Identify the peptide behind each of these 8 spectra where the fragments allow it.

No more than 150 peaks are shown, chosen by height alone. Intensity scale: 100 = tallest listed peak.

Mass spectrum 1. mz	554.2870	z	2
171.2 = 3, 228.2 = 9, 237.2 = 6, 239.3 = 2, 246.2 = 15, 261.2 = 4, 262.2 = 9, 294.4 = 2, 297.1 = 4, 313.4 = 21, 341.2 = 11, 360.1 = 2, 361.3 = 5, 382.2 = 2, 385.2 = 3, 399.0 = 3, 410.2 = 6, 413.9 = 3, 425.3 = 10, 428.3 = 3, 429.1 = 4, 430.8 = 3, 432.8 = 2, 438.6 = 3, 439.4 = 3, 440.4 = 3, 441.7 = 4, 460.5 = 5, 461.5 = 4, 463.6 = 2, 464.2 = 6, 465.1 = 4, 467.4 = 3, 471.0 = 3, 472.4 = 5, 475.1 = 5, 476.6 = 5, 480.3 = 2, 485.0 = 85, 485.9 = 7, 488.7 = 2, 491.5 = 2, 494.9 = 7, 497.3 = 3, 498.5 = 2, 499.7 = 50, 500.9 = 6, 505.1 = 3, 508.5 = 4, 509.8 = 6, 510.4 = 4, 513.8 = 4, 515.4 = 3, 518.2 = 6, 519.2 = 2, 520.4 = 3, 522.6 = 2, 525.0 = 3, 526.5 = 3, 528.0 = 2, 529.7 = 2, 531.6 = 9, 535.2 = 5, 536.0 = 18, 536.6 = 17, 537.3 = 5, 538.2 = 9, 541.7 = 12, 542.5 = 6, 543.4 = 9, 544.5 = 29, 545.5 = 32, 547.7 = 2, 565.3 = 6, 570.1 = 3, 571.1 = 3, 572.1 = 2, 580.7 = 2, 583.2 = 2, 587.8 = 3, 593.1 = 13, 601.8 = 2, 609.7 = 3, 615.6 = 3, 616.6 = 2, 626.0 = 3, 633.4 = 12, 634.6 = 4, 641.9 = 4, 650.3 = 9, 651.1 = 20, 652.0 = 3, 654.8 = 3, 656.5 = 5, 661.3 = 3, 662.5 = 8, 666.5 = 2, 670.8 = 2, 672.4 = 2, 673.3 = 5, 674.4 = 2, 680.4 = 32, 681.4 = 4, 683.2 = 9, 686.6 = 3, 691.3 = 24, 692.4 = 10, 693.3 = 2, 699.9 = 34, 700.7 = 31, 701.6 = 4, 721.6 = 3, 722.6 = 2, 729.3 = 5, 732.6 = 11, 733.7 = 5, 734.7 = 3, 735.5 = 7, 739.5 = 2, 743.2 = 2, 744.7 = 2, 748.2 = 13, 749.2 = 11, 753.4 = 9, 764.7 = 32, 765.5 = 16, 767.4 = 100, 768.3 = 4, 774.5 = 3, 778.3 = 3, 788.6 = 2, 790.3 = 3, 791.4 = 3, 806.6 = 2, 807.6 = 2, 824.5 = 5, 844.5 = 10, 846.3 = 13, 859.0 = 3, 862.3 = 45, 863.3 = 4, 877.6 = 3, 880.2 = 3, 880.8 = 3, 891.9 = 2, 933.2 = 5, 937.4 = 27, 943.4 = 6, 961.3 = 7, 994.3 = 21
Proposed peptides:
#1 IGGLSN(deam)GFDVK | almost certain, 99%
Mods: deamidation on N6
Cleavages seen: 7 of 10
Fragment annotation: 228.2 b3 or y2-H2O, 246.2 y2, 341.2 b4, 361.3 y3, 428.3 b5, 543.4 b6, 545.5 parent-H2O++, 565.3 y5, 680.4 y6, 681.4 y6 isotope, 729.3 b8-H2O, 767.4 y7, 768.3 y7 isotope, 862.3 b9, 937.4 y9, 943.4 b10-H2O, 994.3 y10

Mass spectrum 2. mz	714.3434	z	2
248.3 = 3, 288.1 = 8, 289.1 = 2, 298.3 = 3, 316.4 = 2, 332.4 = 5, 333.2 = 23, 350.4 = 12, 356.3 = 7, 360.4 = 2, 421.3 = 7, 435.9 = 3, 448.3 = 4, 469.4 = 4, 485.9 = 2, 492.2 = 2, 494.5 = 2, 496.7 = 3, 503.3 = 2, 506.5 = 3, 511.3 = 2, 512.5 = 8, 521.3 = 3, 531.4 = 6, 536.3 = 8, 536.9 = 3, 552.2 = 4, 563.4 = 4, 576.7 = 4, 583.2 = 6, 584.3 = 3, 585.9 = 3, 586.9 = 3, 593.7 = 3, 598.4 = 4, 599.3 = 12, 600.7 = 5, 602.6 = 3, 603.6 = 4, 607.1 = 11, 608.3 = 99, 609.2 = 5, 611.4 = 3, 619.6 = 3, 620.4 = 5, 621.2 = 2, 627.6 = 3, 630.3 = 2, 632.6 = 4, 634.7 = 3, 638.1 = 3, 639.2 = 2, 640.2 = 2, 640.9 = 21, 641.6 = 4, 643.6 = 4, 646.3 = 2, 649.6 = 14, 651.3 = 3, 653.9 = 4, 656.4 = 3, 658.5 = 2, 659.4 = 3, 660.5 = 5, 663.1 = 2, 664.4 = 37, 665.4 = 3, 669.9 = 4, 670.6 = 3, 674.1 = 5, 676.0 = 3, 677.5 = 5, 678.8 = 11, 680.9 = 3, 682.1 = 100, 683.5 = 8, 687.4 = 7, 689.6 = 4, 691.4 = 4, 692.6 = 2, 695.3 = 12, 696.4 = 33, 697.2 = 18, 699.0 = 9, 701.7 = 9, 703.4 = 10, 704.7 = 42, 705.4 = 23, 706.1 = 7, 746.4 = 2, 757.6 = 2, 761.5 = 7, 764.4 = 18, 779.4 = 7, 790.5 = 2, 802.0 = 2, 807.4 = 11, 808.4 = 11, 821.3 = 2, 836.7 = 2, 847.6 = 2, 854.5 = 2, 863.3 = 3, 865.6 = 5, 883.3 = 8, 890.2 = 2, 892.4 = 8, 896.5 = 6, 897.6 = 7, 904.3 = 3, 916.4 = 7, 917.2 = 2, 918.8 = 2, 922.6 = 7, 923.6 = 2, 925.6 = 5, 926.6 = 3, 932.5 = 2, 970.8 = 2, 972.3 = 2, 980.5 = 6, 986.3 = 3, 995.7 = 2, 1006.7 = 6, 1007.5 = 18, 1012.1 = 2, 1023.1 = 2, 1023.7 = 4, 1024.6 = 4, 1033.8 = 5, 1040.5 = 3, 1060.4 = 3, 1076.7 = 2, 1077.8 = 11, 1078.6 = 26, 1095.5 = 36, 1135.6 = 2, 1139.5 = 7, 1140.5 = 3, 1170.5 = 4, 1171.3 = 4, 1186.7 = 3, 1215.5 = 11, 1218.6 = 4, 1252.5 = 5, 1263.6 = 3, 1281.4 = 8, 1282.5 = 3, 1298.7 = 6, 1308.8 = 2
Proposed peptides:
#1 VIHADLDTN(deam)DWK | almost certain, 99%
Mods: deamidation on N9
Cleavages seen: 9 of 11
Fragment annotation: 332.4 b3-H2O, 333.2 y2, 350.4 b3, 421.3 b4, 448.3 y3, 536.3 b5, 563.4 y4, 599.3 y10-H2O++, 608.3 y10++, 649.6 b6, 664.4 y5, 665.4 y5 isotope, 705.4 parent-H2O++, 746.4 b7-H2O, 764.4 b7, 779.4 y6, 847.6 b8-H2O, 865.6 b8, 980.5 b9, 1007.5 y8, 1078.6 y9, 1095.5 b10, 1215.5 y10, 1263.6 b11-H2O

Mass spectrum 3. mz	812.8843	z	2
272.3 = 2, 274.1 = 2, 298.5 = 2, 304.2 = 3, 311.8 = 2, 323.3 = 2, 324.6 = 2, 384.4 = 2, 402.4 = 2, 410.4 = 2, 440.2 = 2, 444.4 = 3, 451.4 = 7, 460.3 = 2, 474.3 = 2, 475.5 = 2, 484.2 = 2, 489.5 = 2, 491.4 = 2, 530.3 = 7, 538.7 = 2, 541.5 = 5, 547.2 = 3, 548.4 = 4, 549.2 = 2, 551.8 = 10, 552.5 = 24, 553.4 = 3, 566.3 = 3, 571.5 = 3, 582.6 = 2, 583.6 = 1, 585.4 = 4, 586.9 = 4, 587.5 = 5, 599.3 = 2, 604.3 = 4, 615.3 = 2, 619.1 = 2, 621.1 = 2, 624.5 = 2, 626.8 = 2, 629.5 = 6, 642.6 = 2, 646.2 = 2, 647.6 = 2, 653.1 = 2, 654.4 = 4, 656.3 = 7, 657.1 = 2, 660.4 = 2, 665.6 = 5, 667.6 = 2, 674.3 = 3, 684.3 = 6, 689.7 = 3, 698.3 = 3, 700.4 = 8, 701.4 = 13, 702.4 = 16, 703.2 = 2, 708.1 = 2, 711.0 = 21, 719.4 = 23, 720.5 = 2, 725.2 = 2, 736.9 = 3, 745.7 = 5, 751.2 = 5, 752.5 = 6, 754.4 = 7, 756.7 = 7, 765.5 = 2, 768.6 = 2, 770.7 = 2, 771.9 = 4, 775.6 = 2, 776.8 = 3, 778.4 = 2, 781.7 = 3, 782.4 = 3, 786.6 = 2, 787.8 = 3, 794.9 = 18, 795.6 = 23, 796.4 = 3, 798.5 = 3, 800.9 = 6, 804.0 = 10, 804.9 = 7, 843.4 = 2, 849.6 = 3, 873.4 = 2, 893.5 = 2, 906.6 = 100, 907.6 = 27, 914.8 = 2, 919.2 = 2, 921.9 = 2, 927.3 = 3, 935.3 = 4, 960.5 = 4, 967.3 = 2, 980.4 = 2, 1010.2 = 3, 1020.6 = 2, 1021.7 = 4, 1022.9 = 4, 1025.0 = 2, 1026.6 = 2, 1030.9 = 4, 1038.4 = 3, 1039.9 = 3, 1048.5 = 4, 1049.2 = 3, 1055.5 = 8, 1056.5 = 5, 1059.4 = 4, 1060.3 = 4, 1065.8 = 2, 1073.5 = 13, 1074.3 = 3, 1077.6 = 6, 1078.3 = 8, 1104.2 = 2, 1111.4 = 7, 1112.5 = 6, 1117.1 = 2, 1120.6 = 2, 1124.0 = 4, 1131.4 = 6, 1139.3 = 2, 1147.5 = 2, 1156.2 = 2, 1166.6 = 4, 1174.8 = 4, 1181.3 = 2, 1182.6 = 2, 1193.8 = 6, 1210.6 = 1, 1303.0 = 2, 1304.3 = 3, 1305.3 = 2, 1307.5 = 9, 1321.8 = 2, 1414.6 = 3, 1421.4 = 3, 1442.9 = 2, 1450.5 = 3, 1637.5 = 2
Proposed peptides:
#1 GFIDNGN(deam)PGSITFER | about even, 55%
#2 GFIDN(deam)GNPGSITFER | about even, 40%
Fragment annotation under the best match: 304.2 y2, 451.4 y3, 530.3 b5-NH3, 547.2 b5, 552.5 y4, 553.4 y4 isotope, 604.3 b6, 665.6 y5, 701.4 b7-H2O, 702.4 b7-NH3, 703.2 b7-NH3 isotope, 711.0 y13++, 719.4 b7, 720.5 b7 isotope, 752.5 y6, 798.5 b8-H2O, 804.0 parent-H2O++, 873.4 b9, 906.6 y8, 907.6 y8 isotope, 960.5 b10, 1021.7 y9, 1055.5 b11-H2O, 1073.5 b11, 1307.5 y12

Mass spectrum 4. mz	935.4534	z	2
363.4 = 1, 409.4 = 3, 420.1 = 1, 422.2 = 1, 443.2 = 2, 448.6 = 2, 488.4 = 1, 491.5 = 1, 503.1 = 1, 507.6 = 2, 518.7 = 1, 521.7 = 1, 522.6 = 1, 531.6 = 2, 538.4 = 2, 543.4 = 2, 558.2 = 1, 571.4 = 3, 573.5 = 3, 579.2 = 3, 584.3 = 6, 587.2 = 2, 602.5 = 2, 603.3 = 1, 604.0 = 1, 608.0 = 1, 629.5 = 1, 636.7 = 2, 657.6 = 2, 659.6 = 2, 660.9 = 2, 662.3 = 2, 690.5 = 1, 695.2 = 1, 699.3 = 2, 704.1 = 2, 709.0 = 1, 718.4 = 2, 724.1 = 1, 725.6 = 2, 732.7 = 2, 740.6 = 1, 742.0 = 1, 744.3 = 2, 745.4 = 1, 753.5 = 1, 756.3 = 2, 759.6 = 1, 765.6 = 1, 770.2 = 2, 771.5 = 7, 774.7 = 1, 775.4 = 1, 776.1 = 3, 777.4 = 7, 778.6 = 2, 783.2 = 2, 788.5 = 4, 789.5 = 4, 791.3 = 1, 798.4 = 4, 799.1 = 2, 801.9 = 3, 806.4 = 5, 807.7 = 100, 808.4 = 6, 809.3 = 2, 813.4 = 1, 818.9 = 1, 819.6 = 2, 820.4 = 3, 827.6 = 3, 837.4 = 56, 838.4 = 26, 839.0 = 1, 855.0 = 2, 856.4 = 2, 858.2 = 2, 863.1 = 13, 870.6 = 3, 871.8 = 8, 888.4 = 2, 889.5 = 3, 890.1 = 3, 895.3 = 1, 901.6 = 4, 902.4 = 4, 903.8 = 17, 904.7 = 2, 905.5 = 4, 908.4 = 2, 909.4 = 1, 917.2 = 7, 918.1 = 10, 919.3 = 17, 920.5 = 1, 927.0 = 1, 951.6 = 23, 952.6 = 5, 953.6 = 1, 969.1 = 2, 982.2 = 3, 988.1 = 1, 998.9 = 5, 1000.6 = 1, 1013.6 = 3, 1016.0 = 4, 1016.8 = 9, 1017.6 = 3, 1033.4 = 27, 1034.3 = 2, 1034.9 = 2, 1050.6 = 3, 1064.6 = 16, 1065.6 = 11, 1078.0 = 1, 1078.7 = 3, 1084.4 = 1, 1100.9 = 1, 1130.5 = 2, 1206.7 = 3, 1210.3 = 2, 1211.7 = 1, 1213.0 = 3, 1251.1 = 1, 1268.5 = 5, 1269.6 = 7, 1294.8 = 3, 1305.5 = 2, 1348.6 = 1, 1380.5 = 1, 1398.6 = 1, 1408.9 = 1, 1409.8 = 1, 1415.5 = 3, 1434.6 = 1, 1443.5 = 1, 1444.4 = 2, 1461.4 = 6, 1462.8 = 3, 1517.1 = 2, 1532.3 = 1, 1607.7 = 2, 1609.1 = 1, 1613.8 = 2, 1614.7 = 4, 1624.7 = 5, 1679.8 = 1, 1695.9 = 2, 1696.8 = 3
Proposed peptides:
#1 AGQPTM(ox)GFLNPW(diox)LYAR | highly likely, 85%
#2 none of these | less likely, 15%
Mods: oxidation on M6 and dioxidation on W12
Cleavages seen: 6 of 15
Fragment annotation: 584.3 b6-H2O, 806.4 b8, 807.7 y13++, 820.4 y6-NH3, 837.4 y6, 838.4 y6 isotope, 919.3 b9, 920.5 b9 isotope, 951.6 y7, 952.6 y7 isotope, 1033.4 b10, 1034.3 b10 isotope, 1064.6 y8, 1065.6 y8 isotope, 1268.5 y10, 1613.8 y13, 1624.7 b14

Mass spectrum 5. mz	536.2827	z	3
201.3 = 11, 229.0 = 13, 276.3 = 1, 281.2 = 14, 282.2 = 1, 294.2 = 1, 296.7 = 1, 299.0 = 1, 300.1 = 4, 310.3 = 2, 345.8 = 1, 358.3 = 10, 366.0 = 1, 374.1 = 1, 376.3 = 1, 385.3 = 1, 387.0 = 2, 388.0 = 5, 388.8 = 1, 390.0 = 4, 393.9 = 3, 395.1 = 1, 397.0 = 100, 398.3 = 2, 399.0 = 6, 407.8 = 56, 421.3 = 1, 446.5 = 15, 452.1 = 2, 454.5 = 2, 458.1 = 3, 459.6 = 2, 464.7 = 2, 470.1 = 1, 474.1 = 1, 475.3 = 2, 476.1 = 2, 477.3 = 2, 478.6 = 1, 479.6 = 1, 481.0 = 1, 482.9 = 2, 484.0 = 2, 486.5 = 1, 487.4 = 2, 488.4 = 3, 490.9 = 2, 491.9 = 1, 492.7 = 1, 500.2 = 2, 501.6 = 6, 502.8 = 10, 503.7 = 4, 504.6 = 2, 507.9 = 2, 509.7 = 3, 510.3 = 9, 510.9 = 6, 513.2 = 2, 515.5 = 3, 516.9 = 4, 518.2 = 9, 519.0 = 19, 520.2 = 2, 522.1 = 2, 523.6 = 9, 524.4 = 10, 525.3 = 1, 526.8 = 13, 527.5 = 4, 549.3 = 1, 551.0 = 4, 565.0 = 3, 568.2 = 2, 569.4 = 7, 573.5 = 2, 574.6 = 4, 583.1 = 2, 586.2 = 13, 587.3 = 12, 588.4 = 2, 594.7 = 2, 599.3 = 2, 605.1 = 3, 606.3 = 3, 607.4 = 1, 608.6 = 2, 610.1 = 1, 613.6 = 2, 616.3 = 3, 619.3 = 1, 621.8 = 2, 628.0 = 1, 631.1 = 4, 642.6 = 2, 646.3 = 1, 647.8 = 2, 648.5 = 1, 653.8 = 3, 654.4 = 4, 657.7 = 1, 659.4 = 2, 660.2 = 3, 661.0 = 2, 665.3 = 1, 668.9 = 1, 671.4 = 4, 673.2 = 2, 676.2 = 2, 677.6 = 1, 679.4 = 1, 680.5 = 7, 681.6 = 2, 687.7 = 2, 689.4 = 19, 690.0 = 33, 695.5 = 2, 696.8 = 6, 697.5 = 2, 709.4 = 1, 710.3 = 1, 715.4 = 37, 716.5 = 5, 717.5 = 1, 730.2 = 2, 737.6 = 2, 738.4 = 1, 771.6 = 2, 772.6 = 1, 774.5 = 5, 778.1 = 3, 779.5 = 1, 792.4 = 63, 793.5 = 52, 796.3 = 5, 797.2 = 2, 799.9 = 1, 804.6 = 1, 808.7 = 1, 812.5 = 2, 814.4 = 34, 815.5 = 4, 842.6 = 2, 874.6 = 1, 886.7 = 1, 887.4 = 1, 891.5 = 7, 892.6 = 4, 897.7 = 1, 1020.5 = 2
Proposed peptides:
#1 DIASTVQVPSN(deam)SLFK | more likely than not, 70%
#2 DIASTVQ(deam)VPSNSLFK | less likely, 5%
#3 none of these | less likely, 25%
Fragment annotation under the best match: 229.0 b2, 300.1 b3, 358.3 b7++, 397.0 y7++, 407.8 b8++, 446.5 y8++, 477.3 y4-NH3, 510.9 y9++, 654.4 y12++, 690.0 y13++, 715.4 b7, 716.5 b7 isotope, 814.4 b8, 815.5 b8 isotope, 1020.5 y9

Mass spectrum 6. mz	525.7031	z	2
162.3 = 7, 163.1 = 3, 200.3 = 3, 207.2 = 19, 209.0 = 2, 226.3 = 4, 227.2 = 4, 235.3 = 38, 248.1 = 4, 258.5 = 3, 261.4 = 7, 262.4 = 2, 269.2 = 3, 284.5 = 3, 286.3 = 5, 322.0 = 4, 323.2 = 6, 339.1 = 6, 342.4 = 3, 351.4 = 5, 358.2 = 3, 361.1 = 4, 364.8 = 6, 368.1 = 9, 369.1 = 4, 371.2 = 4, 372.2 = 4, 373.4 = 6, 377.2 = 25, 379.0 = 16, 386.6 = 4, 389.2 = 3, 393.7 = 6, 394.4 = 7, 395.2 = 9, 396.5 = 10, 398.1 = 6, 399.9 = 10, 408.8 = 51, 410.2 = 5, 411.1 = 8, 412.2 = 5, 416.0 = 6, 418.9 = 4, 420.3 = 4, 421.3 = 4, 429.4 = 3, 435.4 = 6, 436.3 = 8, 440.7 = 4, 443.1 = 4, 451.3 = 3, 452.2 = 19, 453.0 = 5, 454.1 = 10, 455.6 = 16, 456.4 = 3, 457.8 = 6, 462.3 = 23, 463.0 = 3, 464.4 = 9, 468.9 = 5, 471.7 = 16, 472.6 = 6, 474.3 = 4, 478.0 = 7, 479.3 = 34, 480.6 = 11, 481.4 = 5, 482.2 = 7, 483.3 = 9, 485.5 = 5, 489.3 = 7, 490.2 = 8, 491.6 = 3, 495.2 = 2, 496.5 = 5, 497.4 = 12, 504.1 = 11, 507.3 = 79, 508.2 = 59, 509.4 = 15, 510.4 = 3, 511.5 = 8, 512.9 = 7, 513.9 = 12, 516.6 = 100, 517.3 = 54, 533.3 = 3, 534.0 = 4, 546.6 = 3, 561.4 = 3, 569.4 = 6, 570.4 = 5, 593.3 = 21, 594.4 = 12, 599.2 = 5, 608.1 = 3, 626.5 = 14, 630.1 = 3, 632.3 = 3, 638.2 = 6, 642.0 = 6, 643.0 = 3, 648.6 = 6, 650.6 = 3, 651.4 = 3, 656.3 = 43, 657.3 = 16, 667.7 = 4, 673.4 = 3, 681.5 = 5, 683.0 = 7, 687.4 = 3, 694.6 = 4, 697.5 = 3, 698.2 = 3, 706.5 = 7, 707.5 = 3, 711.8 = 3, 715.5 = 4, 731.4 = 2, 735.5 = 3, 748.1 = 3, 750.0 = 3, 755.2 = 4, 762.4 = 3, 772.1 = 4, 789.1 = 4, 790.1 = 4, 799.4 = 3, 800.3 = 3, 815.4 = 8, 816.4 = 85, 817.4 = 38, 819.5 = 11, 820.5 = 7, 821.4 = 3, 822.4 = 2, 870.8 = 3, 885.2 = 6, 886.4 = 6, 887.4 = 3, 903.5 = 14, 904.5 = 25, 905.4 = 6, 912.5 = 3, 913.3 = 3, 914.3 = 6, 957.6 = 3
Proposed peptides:
#1 FSC(cam)SC(cam)FN(deam)K | highly likely, 95%
Mods: carbamidomethylation on C3, carbamidomethylation on C5 and deamidation on N7
Cleavages seen: 5 of 7
Fragment annotation: 207.2 a2, 235.3 b2, 377.2 b3-H2O, 395.2 b3, 399.9 y6-H2O++, 408.8 y6++, 452.2 y7++, 464.4 b4-H2O, 482.2 b4, 516.6 parent-H2O++, 569.4 y4, 656.3 y5, 657.3 y5 isotope, 816.4 y6, 817.4 y6 isotope, 903.5 y7, 904.5 b7, 905.4 b7 isotope

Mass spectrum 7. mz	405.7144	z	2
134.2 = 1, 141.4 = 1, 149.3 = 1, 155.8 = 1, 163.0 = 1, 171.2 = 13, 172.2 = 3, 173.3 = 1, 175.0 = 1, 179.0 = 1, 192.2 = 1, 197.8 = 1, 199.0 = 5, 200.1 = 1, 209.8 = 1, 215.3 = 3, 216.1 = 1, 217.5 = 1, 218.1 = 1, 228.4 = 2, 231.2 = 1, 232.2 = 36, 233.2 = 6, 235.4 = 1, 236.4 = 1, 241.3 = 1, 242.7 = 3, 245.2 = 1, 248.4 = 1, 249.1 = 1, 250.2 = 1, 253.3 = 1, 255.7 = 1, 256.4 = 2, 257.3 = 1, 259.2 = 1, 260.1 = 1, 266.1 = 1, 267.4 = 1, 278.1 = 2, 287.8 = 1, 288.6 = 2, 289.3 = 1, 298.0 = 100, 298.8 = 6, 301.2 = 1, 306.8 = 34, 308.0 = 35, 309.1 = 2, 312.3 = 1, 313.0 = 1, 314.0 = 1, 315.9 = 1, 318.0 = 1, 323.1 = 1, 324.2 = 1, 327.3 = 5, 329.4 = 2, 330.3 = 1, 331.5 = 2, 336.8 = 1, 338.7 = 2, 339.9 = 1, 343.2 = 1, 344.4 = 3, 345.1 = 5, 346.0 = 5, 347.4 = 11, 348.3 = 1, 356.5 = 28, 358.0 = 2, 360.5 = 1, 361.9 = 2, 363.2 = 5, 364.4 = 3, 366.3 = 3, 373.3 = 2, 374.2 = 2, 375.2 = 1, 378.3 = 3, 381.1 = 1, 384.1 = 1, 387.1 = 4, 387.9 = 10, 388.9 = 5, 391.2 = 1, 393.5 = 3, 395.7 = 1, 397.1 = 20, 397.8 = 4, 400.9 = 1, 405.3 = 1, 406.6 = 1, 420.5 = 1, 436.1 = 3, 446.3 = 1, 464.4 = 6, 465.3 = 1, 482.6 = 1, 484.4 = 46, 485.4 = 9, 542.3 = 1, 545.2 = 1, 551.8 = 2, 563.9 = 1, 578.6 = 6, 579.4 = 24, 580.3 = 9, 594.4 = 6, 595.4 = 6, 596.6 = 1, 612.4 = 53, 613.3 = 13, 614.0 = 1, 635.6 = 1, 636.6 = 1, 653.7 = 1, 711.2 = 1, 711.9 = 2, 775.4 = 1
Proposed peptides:
#1 VVQHN(deam)GR | almost certain, 98%
Mods: deamidation on N5
Cleavages seen: 5 of 6
Fragment annotation: 171.2 a2, 232.2 y2, 242.7 y4++, 306.8 y5++, 327.3 b3, 347.4 y3, 356.5 y6++, 397.1 parent-H2O++, 464.4 b4, 465.3 b4 isotope, 484.4 y4, 485.4 y4 isotope, 579.4 b5, 580.3 b5 isotope, 595.4 y5-NH3, 596.6 y5-NH3 isotope, 612.4 y5, 613.3 y5 isotope

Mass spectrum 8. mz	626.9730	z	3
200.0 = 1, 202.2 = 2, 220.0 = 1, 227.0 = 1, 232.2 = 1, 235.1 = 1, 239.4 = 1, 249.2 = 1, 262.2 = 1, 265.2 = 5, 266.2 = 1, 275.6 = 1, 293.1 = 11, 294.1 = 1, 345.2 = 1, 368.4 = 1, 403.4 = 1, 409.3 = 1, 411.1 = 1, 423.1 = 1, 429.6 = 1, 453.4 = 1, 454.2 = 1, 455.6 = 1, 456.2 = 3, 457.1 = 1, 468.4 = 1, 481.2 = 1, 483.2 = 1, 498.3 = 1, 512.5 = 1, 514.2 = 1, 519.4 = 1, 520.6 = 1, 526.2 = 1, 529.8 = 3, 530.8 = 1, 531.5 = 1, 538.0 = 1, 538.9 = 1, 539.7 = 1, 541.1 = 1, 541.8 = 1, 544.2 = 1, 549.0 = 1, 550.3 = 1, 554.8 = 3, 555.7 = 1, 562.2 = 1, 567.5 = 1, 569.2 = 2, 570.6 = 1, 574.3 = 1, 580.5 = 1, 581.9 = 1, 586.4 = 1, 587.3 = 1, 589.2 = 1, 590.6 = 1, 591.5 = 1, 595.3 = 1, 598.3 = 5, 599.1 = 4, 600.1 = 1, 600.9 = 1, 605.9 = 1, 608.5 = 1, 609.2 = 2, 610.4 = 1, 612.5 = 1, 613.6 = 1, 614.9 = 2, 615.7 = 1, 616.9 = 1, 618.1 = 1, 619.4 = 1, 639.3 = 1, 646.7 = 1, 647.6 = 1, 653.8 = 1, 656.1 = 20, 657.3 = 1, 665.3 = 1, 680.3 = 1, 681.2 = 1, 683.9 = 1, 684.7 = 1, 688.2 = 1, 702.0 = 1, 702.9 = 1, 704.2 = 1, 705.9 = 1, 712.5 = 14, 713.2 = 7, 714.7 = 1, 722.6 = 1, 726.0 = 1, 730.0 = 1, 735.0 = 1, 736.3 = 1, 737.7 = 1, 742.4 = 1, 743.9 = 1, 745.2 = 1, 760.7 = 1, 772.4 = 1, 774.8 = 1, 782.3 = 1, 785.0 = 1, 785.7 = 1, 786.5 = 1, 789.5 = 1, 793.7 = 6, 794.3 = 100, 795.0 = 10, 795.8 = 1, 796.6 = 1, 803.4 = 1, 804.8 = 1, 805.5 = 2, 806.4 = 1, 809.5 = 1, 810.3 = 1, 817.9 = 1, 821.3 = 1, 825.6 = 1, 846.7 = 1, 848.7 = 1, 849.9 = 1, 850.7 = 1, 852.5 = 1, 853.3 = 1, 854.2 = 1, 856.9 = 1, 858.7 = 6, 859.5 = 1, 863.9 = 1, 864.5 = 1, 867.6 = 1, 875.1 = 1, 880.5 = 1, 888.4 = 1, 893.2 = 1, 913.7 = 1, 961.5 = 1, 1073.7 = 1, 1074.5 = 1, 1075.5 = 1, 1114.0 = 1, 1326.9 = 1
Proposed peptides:
#1 YEYIDSFRPLGFQ(deam)SR | highly likely, 90%
Mods: deamidation on Q13
Cleavages seen: 7 of 14
Fragment annotation: 265.2 a2, 293.1 b2, 456.2 b3, 457.1 b3 isotope, 529.8 y13+++, 554.8 y9++, 598.3 y10++, 656.1 y11++, 712.5 y12++, 794.3 y13++, 805.5 y7, 806.4 y7 isotope, 858.7 y14++

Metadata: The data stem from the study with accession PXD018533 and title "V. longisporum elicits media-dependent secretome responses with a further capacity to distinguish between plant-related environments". This one is from Verticillium longisporum. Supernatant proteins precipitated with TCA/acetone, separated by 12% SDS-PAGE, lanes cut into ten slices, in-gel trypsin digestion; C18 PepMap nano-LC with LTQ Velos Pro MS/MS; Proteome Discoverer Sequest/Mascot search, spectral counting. Sample details: strain: Vl43; material: culture supernatant (exoproteome); medium: simulated xylem medium; time: 4 days in test medium after 4 days pre-culture. The proteins underwent trypsin digestion. Instrument: LTQ Orbitrap Velos, CID. Fragments were measured at unit resolution, so match them within 0.5 m/z.